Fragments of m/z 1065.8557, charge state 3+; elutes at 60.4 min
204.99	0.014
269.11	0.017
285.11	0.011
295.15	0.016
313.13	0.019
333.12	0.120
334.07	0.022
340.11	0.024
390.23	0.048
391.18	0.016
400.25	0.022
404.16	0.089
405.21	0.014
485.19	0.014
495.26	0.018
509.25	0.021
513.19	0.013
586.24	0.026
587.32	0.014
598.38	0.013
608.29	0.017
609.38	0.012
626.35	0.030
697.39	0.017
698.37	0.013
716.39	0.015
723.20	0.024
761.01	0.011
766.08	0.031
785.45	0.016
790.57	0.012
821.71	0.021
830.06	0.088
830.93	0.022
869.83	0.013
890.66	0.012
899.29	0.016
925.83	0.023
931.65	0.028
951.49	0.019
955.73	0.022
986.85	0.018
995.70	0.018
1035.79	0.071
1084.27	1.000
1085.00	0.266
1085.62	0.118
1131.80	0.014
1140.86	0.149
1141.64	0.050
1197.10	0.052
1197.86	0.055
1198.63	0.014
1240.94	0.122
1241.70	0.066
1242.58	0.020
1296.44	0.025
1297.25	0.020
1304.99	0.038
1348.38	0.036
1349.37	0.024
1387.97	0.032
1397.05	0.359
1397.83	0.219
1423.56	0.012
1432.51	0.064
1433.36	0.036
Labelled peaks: y3 390.23, y14++ 766.08, y15++ 830.06, y19++ 1035.79, y20++ 1084.27, y20+++ 723.20, y21++ 1140.86, y22++ 1197.10, y23++ 1240.94, y24++ 1304.99, y25++ 1348.38, y26++ 1397.05, y26+++ 931.65, y27++ 1432.51, b3 333.12, b4 404.16, y3 isotope 391.18, b4 isotope 405.21
Possible peptides:
  M(ox)GQAPSQSLLPPAQDQPRSPVPSAFSDQSR - secure, 99%
Modified residues: oxidation on M1
Chemical formula: C135H215N41O47S
Monoisotopic mass: 3194.5415 Da
Intensity explained: 60%
Protein match: Serine/arginine repetitive matrix protein 2 (SRRM2, Q9UQ35)
Location: 2431-2460
Order not shown by the fragments: M1-Q3, P12-D15, P17-D27, Q28-R30

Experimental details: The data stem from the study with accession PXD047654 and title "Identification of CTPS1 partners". The sample originates from Homo sapiens. The sample: strain: HEK293T; material: cells; extract: GFP-Trap immunoprecipitate, on-bead tryptic digest. Proteolysis: trypsin. Acquired on Orbitrap Fusion with HCD. The fragment scans are low resolution (about ±0.5 m/z).